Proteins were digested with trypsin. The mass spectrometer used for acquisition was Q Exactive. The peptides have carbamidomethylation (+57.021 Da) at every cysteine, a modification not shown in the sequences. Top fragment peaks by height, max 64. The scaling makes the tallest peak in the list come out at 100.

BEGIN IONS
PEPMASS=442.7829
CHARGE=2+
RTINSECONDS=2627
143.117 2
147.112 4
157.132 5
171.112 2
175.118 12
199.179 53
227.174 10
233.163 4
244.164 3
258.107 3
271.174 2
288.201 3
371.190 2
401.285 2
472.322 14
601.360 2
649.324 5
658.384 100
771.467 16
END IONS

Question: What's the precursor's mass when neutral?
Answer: The m/z less the proton mass (1.00728), all multiplied by 2, is 883.551 Da.

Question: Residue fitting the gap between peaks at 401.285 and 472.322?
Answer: The gap comes to 71.037. The residue that fits is alanine (A), residue mass 71.037.

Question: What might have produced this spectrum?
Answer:
* IIGEALIR (prob. 0.99)

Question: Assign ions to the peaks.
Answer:
ion	m/z
y(6)	658.38
a(2)	199.18
y(7)	771.47
y(4)	472.32
y(1)	175.12
b(2)	227.17
int GEA	258.11
y(2)	288.20
int IG	171.11
y(5)	601.36
int IGEA	371.19
int IG-CO	143.12
y(2)-NH3	271.17
y(3)	401.29

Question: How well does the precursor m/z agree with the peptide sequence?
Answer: theoretical_mz=442.7818; error=+2.4 ppm.

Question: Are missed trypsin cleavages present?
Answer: Missed sites: 0.